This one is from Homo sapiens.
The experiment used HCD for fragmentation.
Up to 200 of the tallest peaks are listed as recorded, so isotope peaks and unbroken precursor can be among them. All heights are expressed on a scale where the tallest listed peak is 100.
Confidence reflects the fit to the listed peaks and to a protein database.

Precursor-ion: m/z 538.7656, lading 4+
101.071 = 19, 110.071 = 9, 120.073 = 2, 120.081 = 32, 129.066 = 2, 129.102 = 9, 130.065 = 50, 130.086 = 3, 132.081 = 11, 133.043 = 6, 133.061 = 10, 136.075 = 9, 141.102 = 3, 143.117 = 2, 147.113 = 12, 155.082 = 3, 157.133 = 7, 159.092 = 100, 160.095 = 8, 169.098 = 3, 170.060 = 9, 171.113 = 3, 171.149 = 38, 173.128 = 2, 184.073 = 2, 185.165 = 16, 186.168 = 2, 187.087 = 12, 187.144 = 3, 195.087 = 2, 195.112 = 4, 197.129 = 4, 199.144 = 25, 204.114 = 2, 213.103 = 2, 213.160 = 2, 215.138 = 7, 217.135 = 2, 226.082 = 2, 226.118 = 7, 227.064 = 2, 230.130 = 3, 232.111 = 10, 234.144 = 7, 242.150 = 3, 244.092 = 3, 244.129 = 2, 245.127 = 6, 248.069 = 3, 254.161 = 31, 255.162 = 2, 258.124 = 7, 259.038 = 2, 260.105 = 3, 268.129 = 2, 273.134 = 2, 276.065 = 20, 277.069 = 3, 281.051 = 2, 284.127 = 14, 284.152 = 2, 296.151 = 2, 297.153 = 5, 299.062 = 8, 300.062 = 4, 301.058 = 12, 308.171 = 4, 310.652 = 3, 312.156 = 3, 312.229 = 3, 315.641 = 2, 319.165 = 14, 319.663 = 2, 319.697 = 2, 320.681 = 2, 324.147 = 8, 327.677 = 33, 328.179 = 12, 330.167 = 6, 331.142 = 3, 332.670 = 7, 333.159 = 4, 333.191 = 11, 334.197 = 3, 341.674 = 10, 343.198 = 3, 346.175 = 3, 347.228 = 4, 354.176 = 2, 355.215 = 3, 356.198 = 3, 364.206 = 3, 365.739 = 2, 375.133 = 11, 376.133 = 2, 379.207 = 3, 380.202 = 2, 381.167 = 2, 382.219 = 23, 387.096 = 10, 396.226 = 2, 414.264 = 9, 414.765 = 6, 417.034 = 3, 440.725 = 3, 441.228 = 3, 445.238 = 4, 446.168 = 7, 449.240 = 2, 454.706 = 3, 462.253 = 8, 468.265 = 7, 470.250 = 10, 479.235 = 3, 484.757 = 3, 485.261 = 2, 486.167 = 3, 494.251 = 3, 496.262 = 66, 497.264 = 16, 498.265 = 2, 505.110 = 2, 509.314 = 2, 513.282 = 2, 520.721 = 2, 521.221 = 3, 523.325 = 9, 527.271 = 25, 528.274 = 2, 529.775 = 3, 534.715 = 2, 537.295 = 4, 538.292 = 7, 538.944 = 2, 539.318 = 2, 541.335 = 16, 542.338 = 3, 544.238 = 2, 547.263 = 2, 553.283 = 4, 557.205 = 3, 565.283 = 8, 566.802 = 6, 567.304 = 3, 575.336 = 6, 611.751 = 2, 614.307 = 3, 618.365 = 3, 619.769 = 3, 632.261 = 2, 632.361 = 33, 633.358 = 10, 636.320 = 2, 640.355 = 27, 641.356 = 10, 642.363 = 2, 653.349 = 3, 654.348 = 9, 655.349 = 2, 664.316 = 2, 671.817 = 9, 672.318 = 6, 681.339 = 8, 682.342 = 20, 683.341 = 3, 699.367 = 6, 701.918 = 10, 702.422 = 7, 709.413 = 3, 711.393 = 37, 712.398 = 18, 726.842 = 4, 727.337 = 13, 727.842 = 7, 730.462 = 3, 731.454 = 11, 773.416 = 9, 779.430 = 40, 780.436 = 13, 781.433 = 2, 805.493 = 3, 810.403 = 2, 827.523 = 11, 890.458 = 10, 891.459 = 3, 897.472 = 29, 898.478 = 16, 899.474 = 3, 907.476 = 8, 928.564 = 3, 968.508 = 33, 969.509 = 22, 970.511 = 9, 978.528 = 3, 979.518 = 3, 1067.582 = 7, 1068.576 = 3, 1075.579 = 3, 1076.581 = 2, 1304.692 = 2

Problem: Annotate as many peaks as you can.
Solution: Q immonium at 101.071; H immonium at 110.071; y1-H2O at 129.102; y1-NH3 at 130.086; C(cam) immonium at 133.043; int VA-CO at 143.117; y1 at 147.113; W immonium at 159.092; W immonium iso1 at 160.095; int VA at 171.113; int GH at 195.087; int PQ at 226.118; int AW-CO at 230.130; int C(cam)V-CO at 232.111; int ALG at 242.150; int QD at 244.092; int DC(cam)-CO at 248.069; b2 at 254.161; b2 iso1 at 255.162; int AW at 258.124; int C(cam)V at 260.105; int DC(cam) at 276.065; int DC(cam) iso1 at 277.069; int HW-CO at 296.151; int LGH at 308.171; y5++ at 320.681; int HW at 324.147; int C(cam)VA at 331.142; b5-H2O++ at 332.670; b5-NH3++ at 333.159; y2 at 333.191; y2 iso1 at 334.197; b5++ at 341.674; y6++ at 356.198; b3-H2O at 364.206; int DC(cam)V at 375.133; int DC(cam)V iso1 at 376.133; int ALGH at 379.207; int GHW at 381.167; b3 at 382.219; y7-NH3++ at 440.725; y7-NH3++ iso1 at 441.228; int DC(cam)VA at 446.168; y7++ at 449.240; b7-NH3++ at 454.706; a4 at 468.265; y3 at 470.250; b4-NH3 at 479.235; y8++ at 484.757; y8++ iso1 at 485.261; int LGHW at 494.251; b4 at 496.262; b4 iso1 at 497.264; b4 iso2 at 498.265; y4 at 527.271; y4 iso1 at 528.274; b8-NH3++ at 534.715; y10++ at 614.307; b10-NH3++ at 619.769; y5 at 640.355; y5 iso1 at 641.356; y5 iso2 at 642.363; a5 at 654.348; a5 iso1 at 655.349; y11++ at 671.817; y11++ iso1 at 672.318; b5 at 682.342; b5 iso1 at 683.341; y6 at 711.393; y6 iso1 at 712.398; y12-H2O++ at 726.842; y12-NH3++ at 727.337; y12-NH3++ iso1 at 727.842; b6 at 810.403; y7 at 897.472; y7 iso1 at 898.478; y7 iso2 at 899.474; y8 at 968.508; y8 iso1 at 969.509; y8 iso2 at 970.511; y9 at 1067.582

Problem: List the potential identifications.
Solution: RPQNWQDC(cam)VAWALGHWK, 99%

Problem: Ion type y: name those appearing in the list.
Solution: y1, y2, y3, y4, y5, y6, y7, y8, y9, y10 and y11.

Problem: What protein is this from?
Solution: Ubiquitin-like modifier-activating enzyme 7 (UBA7, P41226), residues 662 to 678.

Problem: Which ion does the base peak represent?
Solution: m/z 159.092 is W immonium: the immonium ion of tryptophan.